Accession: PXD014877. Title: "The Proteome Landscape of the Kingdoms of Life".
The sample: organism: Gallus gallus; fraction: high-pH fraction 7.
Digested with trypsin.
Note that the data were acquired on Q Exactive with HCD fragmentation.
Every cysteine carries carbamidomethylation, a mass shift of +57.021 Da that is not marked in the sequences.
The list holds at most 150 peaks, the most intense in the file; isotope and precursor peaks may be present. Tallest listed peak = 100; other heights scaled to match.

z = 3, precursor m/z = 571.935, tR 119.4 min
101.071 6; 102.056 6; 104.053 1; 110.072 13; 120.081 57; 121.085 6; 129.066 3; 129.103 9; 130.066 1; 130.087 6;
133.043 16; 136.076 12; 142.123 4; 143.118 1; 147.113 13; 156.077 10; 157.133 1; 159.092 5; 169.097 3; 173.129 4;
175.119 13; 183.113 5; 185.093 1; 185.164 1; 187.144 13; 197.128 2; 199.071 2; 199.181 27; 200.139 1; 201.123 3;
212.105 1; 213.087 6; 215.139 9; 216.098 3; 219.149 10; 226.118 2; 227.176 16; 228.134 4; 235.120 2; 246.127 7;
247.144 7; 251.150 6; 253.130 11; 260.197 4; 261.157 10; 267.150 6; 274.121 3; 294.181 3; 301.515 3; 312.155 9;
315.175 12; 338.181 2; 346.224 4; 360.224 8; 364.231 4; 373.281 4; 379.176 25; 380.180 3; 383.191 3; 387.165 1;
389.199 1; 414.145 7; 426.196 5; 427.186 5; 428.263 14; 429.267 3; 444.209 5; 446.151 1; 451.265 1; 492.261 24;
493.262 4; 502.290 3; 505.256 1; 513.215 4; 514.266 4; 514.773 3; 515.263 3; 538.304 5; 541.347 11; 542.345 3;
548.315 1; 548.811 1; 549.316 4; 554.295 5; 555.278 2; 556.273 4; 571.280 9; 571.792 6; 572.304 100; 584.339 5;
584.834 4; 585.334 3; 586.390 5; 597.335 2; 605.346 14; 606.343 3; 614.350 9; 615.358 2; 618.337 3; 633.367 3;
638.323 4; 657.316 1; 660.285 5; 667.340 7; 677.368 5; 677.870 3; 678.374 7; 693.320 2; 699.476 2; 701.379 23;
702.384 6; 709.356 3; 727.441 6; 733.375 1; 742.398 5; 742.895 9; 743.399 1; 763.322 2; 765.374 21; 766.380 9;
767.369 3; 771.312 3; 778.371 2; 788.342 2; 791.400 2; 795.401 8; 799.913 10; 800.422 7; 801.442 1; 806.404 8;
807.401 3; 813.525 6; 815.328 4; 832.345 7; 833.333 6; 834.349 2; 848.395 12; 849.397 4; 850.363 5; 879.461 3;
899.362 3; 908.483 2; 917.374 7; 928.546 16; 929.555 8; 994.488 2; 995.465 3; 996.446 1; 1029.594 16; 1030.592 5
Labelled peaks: 175.12 [y(1) +R]; 379.18 [y(3) +GM[Oxidation]]; 492.26 [y(4) +L]; 605.35 [y(5) +L]; 765.37 [y(6) +C]; 383.19 [y(6)^2]; 247.14 [b(2) +VF]; 763.32 [b(7)]; 850.36 [b(8) +S]; 315.18 [y(3)-CH4SO]; 428.26 [y(4)-CH4SO]; 541.35 [y(5)-CH4SO]; 701.38 [y(6)-CH4SO]; 515.26 [b(5)-H2O]; 832.35 [b(8)-H2O]; 833.33 [b(8)-NH3]; 219.15 [a(2)]; 446.15 [int(NTDD)]; 104.05 [imm M]; 120.08 [imm F]; 133.04 [imm C(cam)]; 121.09 [imm F isotope]; 380.18 [y(3) isotope]; 429.27 [y(4)-CH4SO isotope]; 493.26 [y(4) isotope]; 542.35 [y(5)-CH4SO isotope]; 702.38 [y(6)-CH4SO isotope]; 766.38 [y(6) isotope]
Top hit: VFANTDDSVCLLGM[Oxidation]R
Match probability: 0.99
Modifications: oxidation on M14 | Share of listed intensity explained: 31% | Bonds covered: 8 of 14 | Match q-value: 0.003 | Taxon: Gallus gallus | Observed mass: 1712.783 Da | Order not fixed by the main ion series: V1-F2, A3-D7, G13-M14